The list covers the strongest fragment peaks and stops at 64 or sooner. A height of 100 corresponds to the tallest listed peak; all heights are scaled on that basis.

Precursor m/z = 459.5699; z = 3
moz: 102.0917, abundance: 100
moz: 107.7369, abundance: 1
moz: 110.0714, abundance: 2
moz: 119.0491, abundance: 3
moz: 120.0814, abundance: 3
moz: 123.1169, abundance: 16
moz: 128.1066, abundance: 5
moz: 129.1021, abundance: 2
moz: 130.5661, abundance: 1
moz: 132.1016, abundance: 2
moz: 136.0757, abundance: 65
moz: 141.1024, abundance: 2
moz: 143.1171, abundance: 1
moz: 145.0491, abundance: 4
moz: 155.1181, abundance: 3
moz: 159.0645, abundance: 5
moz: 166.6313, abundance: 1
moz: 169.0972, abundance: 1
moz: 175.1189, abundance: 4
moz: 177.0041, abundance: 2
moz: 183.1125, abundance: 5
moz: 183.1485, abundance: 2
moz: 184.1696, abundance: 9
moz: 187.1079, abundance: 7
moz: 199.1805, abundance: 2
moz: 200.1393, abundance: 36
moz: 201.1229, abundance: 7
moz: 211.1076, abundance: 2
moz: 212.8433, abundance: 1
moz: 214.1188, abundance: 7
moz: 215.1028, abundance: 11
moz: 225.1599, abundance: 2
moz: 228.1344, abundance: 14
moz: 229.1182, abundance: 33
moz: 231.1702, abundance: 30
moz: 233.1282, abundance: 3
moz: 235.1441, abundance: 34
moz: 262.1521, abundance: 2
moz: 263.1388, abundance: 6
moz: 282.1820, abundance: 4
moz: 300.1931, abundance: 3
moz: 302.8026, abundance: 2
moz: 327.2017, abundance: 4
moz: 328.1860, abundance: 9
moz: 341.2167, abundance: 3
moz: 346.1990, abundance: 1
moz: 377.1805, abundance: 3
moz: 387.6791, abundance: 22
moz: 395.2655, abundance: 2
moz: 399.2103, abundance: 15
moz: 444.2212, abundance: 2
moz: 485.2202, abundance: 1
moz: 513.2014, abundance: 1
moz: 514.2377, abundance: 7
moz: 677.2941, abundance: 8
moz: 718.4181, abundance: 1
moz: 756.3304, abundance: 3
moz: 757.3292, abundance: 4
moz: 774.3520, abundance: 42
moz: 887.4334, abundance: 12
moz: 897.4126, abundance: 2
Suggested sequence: YVNLLPYDHSR (50%) / YVNILPYDHSR (50%)
Neutral mass: 1375.688 Da
Fragment ions for the first candidate: imm. Y at 136.0757, y(6) at 774.3520, a(2) at 235.1441, y(6) 2+ at 387.6791, y(3) at 399.2103, y(7) at 887.4334, y(5) at 677.2941, y(4) at 514.2377, b(2) at 263.1388, y(1) at 175.1189, int VNL at 327.2017, y(6)-NH3 at 757.3292, b(3) at 377.1805, y(6)-H2O at 756.3304, int NLL at 341.2167, y(7) 2+ at 444.2212, y(2) at 262.1521, imm. H at 110.0714

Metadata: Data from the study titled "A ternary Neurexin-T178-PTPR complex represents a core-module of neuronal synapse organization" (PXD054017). Species listed for the study: Mus musculus and Rattus norvegicus. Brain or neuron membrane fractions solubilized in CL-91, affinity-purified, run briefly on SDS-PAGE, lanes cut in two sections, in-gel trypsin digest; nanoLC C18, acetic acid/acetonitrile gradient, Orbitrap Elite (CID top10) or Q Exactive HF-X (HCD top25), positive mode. Conditions of this sample: genotype: T178B knockdown (shRNA); treatment: affinity purification with anti-PTPRS; method: Q Exactive HF-X, HCD top25. Digest: trypsin.